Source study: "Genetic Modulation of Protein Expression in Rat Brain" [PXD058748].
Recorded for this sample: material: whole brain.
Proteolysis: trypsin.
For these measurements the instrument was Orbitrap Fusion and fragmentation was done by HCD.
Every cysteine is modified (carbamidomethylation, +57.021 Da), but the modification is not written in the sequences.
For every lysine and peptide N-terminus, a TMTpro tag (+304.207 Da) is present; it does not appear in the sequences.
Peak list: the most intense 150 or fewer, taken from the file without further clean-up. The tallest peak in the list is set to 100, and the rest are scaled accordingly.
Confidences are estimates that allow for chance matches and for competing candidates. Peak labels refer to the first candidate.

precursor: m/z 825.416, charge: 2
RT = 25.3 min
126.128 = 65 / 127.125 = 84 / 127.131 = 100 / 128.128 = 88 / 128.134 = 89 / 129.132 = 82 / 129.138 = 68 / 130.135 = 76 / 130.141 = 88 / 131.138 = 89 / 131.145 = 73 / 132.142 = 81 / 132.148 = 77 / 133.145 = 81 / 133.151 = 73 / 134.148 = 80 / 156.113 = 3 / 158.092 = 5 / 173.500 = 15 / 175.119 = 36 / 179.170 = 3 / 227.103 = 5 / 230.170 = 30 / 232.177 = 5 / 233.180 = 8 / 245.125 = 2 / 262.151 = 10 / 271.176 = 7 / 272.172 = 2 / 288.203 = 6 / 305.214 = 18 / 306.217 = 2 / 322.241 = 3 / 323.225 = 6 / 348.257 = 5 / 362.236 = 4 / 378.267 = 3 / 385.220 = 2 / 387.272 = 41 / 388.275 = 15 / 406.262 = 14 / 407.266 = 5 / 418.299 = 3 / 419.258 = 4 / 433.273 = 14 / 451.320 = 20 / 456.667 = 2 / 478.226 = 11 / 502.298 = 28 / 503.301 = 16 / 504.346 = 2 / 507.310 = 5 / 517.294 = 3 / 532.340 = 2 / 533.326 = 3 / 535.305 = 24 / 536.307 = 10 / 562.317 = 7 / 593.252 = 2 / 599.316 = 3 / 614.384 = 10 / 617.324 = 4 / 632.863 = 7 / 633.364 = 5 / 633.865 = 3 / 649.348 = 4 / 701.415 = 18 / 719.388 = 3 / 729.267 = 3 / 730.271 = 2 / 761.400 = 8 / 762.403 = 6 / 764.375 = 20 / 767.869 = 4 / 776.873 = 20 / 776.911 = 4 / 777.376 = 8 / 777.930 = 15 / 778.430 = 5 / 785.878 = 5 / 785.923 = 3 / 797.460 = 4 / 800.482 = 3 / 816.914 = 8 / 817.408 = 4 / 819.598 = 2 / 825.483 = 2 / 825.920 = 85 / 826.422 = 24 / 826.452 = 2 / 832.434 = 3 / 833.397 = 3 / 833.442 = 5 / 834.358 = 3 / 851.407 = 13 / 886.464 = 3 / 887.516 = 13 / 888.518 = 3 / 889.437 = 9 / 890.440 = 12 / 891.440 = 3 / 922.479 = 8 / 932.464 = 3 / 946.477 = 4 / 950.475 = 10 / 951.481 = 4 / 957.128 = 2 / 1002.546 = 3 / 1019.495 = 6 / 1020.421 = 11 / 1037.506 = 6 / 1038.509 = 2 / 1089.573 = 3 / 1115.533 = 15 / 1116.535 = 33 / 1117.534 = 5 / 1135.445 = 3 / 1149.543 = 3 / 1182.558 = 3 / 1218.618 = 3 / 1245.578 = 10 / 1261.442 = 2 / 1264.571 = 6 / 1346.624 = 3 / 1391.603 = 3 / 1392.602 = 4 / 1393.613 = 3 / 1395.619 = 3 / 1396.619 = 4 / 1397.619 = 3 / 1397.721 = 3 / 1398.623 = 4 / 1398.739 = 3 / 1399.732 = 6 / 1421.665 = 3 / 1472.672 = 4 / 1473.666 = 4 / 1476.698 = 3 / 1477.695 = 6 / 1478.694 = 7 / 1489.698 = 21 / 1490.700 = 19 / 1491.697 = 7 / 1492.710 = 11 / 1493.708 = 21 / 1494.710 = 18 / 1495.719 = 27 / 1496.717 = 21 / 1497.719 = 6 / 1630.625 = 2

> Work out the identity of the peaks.
126.128 tag reporter, 127.125 tag reporter, 127.131 tag reporter, 128.128 tag reporter, 128.134 tag reporter, 129.132 tag reporter, 129.138 tag reporter, 130.135 tag reporter, 130.141 tag reporter, 131.138 tag reporter, 131.145 tag reporter, 132.142 tag reporter, 132.148 tag reporter, 133.145 tag reporter, 133.151 tag reporter, 134.148 tag reporter, 158.092 y1-NH3, 175.119 y1, 271.176 y2-NH3, 288.203 y2, 305.214 whole tag, 306.217 whole tag 13C, 378.267 a1, 387.272 y3, 388.275 y3 13C, 406.262 b1, 407.266 b1 13C, 502.298 y4, 503.301 y4 13C, 507.310 a2, 517.294 b2-H2O, 535.305 b2, 536.307 b2 13C, 599.316 y5-H2O, 617.324 y5, 761.400 b4, 762.403 b4 13C, 832.434 b5, 889.437 y8, 946.477 b6, 1115.533 y10

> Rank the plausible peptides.
TEPEANSDDVIR (prob. 99%)

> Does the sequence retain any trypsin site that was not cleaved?
The peptide contains none.

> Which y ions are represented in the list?
y1, y2, y3, y4, y5, y8 and y10.

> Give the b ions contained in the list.
b1, b2, b4, b5 and b6.